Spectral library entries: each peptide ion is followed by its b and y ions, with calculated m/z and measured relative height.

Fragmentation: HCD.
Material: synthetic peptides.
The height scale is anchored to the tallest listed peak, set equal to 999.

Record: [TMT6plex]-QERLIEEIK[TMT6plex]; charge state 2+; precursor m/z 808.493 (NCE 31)
376.276 999 y(1)
487.271 140 b(2)
489.360 699 y(2)
564.317 130 b(7)²⁺
565.361 759 y(7)²⁺
618.402 689 y(3)
620.859 170 b(8)²⁺
629.882 150 y(8)²⁺
643.372 280 b(3)
747.445 190 y(4)
860.529 130 y(5)
869.541 100 b(5)
973.613 320 y(6)
998.583 589 b(6)
1127.626 719 b(7)
1129.714 110 y(7)
1240.710 529 b(8)

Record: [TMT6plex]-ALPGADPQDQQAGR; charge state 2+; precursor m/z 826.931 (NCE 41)
175.119 100 y(1)
232.140 40 y(2)
301.207 969 b(1)
303.178 40 y(3)
414.291 410 b(2)
431.236 30 y(4)
559.295 420 y(5)
568.366 40 b(4)
639.403 40 b(5)
674.322 40 y(6)
754.430 230 b(6)
802.380 10 y(7)
899.433 999 y(8)
1014.460 10 y(9)
1094.568 20 b(9)
1142.518 20 y(11)
1239.571 90 y(12)

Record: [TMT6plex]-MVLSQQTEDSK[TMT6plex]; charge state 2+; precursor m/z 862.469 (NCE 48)
361.211 999 b(1)
376.276 120 y(1)
460.279 450 b(2)
463.308 230 y(2)
573.363 150 b(3)
578.335 40 y(3)
660.395 60 b(4)
707.377 20 y(4)
788.454 20 b(5)
808.425 20 y(5)
916.512 10 b(6)

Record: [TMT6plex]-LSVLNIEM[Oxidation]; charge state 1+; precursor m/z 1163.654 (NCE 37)
166.053 20 y(1)
295.096 10 y(2)
343.254 430 b(1)
430.286 999 b(2)
529.355 799 b(3)
642.439 480 b(4)
756.482 629 b(5)
869.566 140 b(6)
998.608 30 b(7)

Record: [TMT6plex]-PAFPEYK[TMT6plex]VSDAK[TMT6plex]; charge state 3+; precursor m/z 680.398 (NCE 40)
327.223 30 b(1)
376.276 280 y(1)
398.260 849 b(2)
447.313 999 y(2)
545.328 669 b(3)
553.353 50 y(6)²⁺
562.340 130 y(3)
634.884 150 y(7)²⁺
642.381 20 b(4)
646.376 130 b(7)²⁺
649.372 360 y(4)
695.910 30 b(8)²⁺
699.406 30 y(8)²⁺
739.426 30 b(9)²⁺
747.932 420 y(9)²⁺
748.440 769 y(5)
771.424 160 b(5)
796.940 150 b(10)²⁺
821.466 120 y(10)²⁺
832.458 20 b(11)²⁺
856.985 20 y(11)²⁺
934.487 110 b(6)
1105.698 60 y(6)
1268.761 40 y(7)
1397.804 30 y(8)
1494.857 120 y(9)
1712.962 20 y(11)

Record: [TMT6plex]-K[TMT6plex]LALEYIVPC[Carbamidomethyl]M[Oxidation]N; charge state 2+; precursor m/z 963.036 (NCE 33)
280.096 270 y(2)
440.127 220 y(3)
537.180 999 y(4)
587.428 90 b(1)
588.873 500 b(6)²⁺
636.248 70 y(5)
645.415 450 b(7)²⁺
694.950 210 b(8)²⁺
700.512 60 b(2)
771.549 70 b(3)
884.633 70 b(4)
1013.676 160 b(5)
1176.739 260 b(6)
1289.823 370 b(7)
1388.892 320 b(8)